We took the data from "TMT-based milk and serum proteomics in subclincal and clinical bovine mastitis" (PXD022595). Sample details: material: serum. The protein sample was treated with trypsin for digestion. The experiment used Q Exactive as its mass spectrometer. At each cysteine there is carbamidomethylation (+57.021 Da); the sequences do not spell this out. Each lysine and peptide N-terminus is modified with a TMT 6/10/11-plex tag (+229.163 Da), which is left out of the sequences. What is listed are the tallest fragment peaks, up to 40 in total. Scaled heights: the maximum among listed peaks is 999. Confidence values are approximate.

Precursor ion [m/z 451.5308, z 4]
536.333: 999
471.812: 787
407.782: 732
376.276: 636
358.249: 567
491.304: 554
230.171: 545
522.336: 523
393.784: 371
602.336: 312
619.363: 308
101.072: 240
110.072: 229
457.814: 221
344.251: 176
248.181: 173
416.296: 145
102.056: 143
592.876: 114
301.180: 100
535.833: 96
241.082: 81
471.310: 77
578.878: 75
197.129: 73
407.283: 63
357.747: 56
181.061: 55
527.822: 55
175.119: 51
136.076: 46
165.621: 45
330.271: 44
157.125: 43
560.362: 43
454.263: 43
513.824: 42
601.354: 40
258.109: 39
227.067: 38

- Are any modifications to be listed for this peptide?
  Modifications to report: none.

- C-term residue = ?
  Lysine (K)

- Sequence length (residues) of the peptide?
  Residue count: 9.

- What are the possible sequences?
  QKVQELQDK 99%

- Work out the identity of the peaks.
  [(101.072, "imm(Q)"), (102.056, "imm(E)"), (230.171, "intact tag"), (258.109, "internal QE"), (301.180, "y3-H2O++"), (358.249, "b2++"), (376.276, "y1+"), (407.782, "b3++"), (471.812, "b4++"), (491.304, "y2+"), (527.822, "b5-NH3++"), (536.333, "b5++"), (592.876, "b6++"), (601.354, "y3-H2O+"), (602.336, "y3-NH3+"), (619.363, "y3+")]

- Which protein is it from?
  Apolipoprotein A-I (APOA1, P15497), residues 155 to 163.

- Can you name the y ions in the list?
  y1, y2 and y3.